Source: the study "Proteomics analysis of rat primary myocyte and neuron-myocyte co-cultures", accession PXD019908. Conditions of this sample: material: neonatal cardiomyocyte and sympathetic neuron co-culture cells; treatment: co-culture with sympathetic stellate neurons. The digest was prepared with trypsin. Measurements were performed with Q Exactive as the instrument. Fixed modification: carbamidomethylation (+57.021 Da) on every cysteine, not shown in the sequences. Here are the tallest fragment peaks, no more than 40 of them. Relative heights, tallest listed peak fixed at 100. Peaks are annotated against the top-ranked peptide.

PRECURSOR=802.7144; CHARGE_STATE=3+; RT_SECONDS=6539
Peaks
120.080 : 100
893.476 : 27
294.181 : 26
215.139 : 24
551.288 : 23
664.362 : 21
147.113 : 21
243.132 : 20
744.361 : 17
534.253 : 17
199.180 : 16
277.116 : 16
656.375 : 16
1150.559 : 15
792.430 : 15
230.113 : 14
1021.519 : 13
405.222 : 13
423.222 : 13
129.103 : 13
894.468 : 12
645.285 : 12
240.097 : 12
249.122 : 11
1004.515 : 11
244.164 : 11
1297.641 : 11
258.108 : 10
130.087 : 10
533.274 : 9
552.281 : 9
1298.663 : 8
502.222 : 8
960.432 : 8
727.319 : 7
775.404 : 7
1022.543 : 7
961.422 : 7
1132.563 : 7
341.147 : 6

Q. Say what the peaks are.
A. y1 (147.113) | y2 (294.181) | y3 (423.222) | y4 (551.288) | y5 (664.362) | y6 (792.430) | y7 (893.476) | y8 (1021.519) | y9 (1150.559) | y10 (1297.641) | b2 (243.132) | b7 (645.285) | b8 (744.361) | y1-H2O (129.103) | y1-NH3 (130.087) | y4-H2O (533.274) | y4-NH3 (534.253) | y6-NH3 (775.404) | y8-NH3 (1004.515) | y9-H2O (1132.563) | b8-NH3 (727.319) | b10-H2O (960.432) | b10-NH3 (961.422) | a2 (215.139) | int. QT (230.113) | int. EQ-H2O (240.097) | int. FE-CO (249.122) | int. EQ (258.108) | int. FE (277.116) | imm(F) (120.080)

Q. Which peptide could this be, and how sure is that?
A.
  LEGGSSNVFSMFEQTQIQEFK (confident)

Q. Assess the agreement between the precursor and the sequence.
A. Theory gives m/z 802.7143; the error is then +0.2 ppm.

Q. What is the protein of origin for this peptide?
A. Myosin regulatory light chain 2, ventricular/cardiac muscle isoform (Myl2, P08733), residues 10 to 30 (not unique: other genes encoding it, 1).